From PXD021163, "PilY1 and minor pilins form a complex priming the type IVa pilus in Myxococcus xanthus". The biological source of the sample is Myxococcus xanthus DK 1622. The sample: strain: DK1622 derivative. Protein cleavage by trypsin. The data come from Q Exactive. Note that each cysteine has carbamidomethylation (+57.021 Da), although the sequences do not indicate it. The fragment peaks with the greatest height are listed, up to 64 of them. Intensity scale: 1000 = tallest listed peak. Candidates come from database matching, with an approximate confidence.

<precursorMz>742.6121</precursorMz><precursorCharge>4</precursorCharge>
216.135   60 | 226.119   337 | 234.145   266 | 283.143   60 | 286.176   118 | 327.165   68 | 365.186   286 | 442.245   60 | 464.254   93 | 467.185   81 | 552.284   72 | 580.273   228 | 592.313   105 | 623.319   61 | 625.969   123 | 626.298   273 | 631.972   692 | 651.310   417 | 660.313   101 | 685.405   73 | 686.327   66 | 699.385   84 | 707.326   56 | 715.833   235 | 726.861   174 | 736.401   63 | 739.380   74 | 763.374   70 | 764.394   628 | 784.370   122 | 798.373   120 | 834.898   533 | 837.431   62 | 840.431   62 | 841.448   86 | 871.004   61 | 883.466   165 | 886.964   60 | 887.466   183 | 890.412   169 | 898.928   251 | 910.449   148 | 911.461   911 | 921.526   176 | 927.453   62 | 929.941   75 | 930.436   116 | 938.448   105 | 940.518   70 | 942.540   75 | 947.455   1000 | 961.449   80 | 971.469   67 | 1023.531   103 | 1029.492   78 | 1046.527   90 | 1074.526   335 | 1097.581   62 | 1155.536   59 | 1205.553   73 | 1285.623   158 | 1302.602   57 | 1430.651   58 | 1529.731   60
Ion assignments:
216.135 y2-H2O
226.119 internal-PQ
234.145 y2
327.165 internal-PQT
365.186 y3
464.254 y4
467.185 b4
580.273 b5
592.313 y5
623.319 a6
631.972 y16(3+)
651.310 b6
686.327 y17(3+)
726.861 y12(2+)
736.401 a7
739.380 y6
764.394 b7
784.370 y13(2+)
834.898 y14(2+)
883.466 a8
890.412 y15-NH3(2+)
898.928 y15(2+)
911.461 b8
927.453 b16-H2O(2+)
938.448 y16-H2O(2+)
947.455 y16(2+)
1046.527 a9
1074.526 b9
Top hit: AEEHLALFYPQTDAERDELFQVMSK (very strong, 99%)
Monoisotopic mass: 2966.4120 Da
Error: +2.4 ppm
Share of listed intensity explained: 68%
Bond coverage: 15 of 24
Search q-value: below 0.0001